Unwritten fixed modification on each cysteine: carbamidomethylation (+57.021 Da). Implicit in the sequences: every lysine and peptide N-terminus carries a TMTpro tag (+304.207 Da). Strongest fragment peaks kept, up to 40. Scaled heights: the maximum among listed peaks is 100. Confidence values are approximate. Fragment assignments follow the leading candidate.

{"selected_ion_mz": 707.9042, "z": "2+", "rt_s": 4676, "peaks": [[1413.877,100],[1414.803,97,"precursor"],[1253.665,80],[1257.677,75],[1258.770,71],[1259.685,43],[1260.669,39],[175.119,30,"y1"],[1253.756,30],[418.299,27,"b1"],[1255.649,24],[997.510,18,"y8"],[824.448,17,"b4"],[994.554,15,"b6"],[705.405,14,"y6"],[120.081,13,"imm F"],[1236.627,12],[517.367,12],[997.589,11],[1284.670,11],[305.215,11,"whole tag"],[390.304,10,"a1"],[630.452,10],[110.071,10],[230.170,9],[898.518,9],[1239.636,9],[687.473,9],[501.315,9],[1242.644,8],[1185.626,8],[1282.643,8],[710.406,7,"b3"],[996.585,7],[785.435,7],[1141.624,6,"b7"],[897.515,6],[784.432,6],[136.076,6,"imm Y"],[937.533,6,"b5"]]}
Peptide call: LYENLGFVR (99%)
Chemical formula: C60[13C]7H104N14[15N]2O17
Calculated monoisotopic mass: 1413.7941 Da
Precursor mass error: -0.2 ppm
Explained intensity: 31%
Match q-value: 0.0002
From protein: N-alpha-acetyltransferase 30 (Naa30, D3ZWS6)
Taxon: Rattus norvegicus
Observed mass: 1413.794 Da
Apparently also in the isolation window: LVLGPEAALAR, 2+, precursor 707.44. Ions: y5 501.315, b2 517.367, b3 630.452, b4 687.473, y8 784.432, y9 897.515, y10 996.585

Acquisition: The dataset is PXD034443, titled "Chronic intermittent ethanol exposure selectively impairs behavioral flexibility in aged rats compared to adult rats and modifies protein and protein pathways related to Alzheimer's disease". Source organism: Rattus norvegicus. Sample details: material: hippocampus; time: young adult (8 weeks old at start); tmt mix: ethanol gavage and water gavage rats; fraction: 10. The proteins had been digested by trypsin. Instrument for these spectra: Q Exactive HF.